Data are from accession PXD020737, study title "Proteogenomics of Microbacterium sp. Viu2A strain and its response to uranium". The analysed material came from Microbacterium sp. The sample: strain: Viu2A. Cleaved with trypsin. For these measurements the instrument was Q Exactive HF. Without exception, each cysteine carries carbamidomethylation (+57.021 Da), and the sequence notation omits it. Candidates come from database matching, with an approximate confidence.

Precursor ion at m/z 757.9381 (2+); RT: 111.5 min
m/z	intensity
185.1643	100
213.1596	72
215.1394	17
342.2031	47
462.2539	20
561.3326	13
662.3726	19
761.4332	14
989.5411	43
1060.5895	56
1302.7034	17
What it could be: {"LVEIADLVTVSIDK": "99%"}
Molecular formula: C68H119N15O23
Theoretical neutral mass: 1513.8603 Da
Observed mass: 1513.862 Da
Residues whose order the peaks leave open: L1-V2, D6-L7, S11-K14
Marked peaks:
185.1643	100	a2
213.1596	72	b2
215.1394	17	?
342.2031	47	b3
462.2539	20	y4
561.3326	13	y5
662.3726	19	y6
761.4332	14	y7
989.5411	43	y9
1060.5895	56	y10
1302.7034	17	y12